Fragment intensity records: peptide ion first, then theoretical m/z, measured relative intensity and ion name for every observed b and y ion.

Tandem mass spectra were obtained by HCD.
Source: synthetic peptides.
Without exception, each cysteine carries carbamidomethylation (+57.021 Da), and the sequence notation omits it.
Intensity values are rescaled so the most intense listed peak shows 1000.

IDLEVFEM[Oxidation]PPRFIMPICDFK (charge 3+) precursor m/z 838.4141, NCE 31
BEGIN PEAKS
[147.113,171] y1
[229.118,957] b2
[285.123,12] y4^2+
[294.181,701] y2
[342.202,559] b3
[409.208,136] y3
[471.245,384] b4
[569.239,271] y4
[663.839,12] y10^2+
[682.323,29] y5
[712.365,33] y11^2+
[717.382,14] b6
[760.891,401] y12^2+
[779.376,427] y6
[802.413,172] b13^2+
[834.409,302] y13^2+
[846.424,14] b7
[867.933,62] b14^2+
[898.930,372] y14^2+
[910.416,113] y7
[972.464,1000] y15^2+
[1021.999,675] y16^2+
[1023.500,164] y8
[1086.520,320] y17^2+
[1143.062,118] y18^2+
[1170.569,11] y9
[1200.575,159] y19^2+
[1520.775,52] y12
END PEAKS

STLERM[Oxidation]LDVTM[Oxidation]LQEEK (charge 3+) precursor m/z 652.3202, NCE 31
BEGIN PEAKS
[147.113,394] y1
[189.087,630] b2
[267.132,61] y4^2+
[276.155,307] y2
[367.679,51] b6^2+
[397.192,63] y6^2+
[405.198,225] y3
[447.715,322] y7^2+
[481.734,299] b8^2+
[497.250,79] y8^2+
[533.257,375] y4
[581.792,146] b10^2+
[646.341,861] y5
[655.310,70] b11^2+
[734.350,167] b6
[762.873,176] y12^2+
[793.376,661] y6
[827.395,461] y13^2+
[847.434,204] b7
[883.937,824] y14^2+
[894.424,930] y7
[962.461,1000] b8
[993.492,316] y8
[1061.530,352] b9
[1108.519,127] y9
END PEAKS

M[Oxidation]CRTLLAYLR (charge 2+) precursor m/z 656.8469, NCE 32
BEGIN PEAKS
[175.119,1000] y1
[288.203,84] y2
[308.073,40] b2
[431.717,100] b7^2+
[451.266,104] y3
[464.174,35] b3
[503.314,115] y8^2+
[513.249,46] b8^2+
[522.303,275] y4
[583.329,192] y9^2+
[635.388,202] y5
[748.472,232] y6
[791.390,75] b6
[849.519,385] y7
[862.427,226] b7
[1025.491,196] b8
[1138.575,159] b9
END PEAKS

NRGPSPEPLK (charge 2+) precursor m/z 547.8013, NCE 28
BEGIN PEAKS
[147.113,299] y1
[260.197,35] y2
[271.151,66] b2
[305.159,15] b6^2+
[328.173,15] b3
[357.250,745] y3
[369.680,77] b7^2+
[418.206,265] b8^2+
[474.749,73] b9^2+
[490.780,14] y9^2+
[512.258,144] b5
[583.345,55] y5
[670.377,10] y6
[738.353,1000] b7
[767.430,24] y7
[824.451,120] y8
[835.406,19] b8
[948.490,337] b9
END PEAKS

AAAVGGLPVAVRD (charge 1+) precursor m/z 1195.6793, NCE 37
BEGIN PEAKS
[143.081,297] b2
[214.119,1000] b3
[290.146,204] y2
[313.187,238] b4
[370.208,302] b5
[389.214,162] y3
[427.230,730] b6
[460.251,269] y4
[540.314,436] b7
[637.367,143] b8
[656.373,570] y6
[736.435,127] b9
[769.457,99] y7
[826.478,83] y8
[883.500,105] y9
[982.568,70] y10
[1053.605,98] y11
[1062.642,302] b12
END PEAKS

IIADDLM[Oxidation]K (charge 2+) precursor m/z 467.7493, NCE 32
BEGIN PEAKS
[147.113,37] y1
[227.175,254] b2
[294.148,263] y2
[298.213,12] b3
[407.232,114] y3
[411.207,12] y7^2+
[413.239,4] b4
[522.259,145] y4
[528.266,13] b5
[637.286,128] y5
[708.323,1000] y6
[821.407,232] y7
END PEAKS